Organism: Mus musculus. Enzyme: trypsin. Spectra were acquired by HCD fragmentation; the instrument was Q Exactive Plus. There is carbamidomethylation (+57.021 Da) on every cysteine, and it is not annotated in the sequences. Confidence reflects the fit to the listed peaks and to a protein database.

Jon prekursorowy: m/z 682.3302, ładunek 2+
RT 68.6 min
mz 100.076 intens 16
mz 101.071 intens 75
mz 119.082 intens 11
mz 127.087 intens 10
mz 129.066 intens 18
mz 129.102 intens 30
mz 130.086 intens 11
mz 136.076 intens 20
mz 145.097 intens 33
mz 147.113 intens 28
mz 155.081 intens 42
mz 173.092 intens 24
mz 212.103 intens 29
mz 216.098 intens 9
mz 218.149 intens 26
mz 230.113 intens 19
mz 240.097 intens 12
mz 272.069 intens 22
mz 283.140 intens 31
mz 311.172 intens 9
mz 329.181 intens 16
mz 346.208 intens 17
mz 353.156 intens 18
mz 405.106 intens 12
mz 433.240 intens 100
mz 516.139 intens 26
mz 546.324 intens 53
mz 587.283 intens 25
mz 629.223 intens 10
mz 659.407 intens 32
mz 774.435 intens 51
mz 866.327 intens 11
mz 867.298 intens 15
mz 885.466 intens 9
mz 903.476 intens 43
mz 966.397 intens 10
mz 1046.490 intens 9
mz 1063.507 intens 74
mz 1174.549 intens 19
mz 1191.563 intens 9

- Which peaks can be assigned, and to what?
  y1 at 147.113; y2 at 218.149; y3 at 346.208; y4 at 433.240; y5 at 546.324; y6 at 659.407; y7 at 774.435; y8 at 903.476; y9 at 1063.507; y10 at 1191.563; b2 at 173.092; y1-H2O at 129.102; y1-NH3 at 130.086; y3-NH3 at 329.181; y8-H2O at 885.466; y9-NH3 at 1046.490; y10-NH3 at 1174.549; y10-H2O++ at 587.283; b2-H2O at 155.081; b3-H2O at 283.140; a2 at 145.097; internal TQ-H2O at 212.103; internal SQ at 216.098; internal TQ at 230.113; internal CED at 405.106; Imm-Q at 101.071

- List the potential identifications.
  ATQCEDLLSQAK
Confidence: almost certain

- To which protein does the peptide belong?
  Arf-GAP with SH3 domain, ANK repeat and PH domain-containing protein 1 (Asap1, Q9QWY8), residues 697 to 708.